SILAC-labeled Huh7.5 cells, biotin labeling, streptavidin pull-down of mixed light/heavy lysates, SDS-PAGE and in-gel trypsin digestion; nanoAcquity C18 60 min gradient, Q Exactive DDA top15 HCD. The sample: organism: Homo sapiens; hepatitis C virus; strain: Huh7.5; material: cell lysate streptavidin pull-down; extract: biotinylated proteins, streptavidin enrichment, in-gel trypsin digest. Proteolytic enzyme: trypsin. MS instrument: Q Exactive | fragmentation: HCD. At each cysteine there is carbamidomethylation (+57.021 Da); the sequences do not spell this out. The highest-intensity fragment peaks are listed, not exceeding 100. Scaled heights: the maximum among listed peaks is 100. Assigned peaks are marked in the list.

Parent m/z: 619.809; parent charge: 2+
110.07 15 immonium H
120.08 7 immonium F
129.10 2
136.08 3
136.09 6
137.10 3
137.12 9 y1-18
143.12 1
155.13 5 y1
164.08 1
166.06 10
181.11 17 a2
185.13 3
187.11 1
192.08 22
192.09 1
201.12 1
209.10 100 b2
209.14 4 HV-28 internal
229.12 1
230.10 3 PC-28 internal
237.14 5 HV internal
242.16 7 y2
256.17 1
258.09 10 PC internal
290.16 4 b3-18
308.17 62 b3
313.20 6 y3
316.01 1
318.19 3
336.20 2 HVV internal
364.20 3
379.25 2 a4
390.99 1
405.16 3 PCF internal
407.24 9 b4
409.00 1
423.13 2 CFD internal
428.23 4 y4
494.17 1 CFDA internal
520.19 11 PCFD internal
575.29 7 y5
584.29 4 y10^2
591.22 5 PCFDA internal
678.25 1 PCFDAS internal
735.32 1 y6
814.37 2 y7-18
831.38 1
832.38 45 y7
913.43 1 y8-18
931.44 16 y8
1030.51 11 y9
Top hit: AHVVPCFDASK[Label:13C(6)15N(2)]
P(correct): 99%
Mods: a heavy SILAC label on K11 | Intensity explained: 85% | Cleavages seen: 10 of 10 | Protein: Filamin-A (FLNA, P21333) | Observed mass: 1237.603 Da | Stretches of unproven order: none